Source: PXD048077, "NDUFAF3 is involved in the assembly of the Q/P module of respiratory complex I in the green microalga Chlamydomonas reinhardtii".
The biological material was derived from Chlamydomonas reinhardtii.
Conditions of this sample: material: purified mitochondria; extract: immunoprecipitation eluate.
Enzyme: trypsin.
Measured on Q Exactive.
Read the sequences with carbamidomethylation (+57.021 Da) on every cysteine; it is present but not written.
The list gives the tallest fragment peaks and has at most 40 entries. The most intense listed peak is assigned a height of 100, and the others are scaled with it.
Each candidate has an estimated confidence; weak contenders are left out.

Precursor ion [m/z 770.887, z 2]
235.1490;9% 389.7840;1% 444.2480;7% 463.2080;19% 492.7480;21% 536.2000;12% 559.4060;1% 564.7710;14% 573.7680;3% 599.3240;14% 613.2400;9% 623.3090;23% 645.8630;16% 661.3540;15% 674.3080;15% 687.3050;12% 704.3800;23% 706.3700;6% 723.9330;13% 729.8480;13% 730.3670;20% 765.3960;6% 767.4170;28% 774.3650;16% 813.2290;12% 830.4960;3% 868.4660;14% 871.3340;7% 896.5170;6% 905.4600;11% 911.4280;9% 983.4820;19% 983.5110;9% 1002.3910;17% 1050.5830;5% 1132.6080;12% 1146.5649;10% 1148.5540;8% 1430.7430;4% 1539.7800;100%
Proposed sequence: (pyro)-QALVYDTPASHVTR [fairly confident, 90%]
Molecular formula: C68H105N19O22
Calculated mass: 1539.7682 Da
Explained intensity: 27%
Cleavages seen: 6 of 13
From protein: GTPase Der (CHLRE_03g172250v5, A0A2K3DX45)
Organism: Chlamydomonas reinhardtii
Order not shown by the fragments: Q1-L3, P8-A9, S10-R14
Peaks accounted for: 564.77 y10-H2O²⁺ | 599.32 y5 | 623.31 y11²⁺ | 706.37 y13-H2O²⁺ | 767.42 y7 | 774.37 b7 | 868.47 y8 | 983.48 y9 | 1146.56 y10 | 1148.55 b11-H2O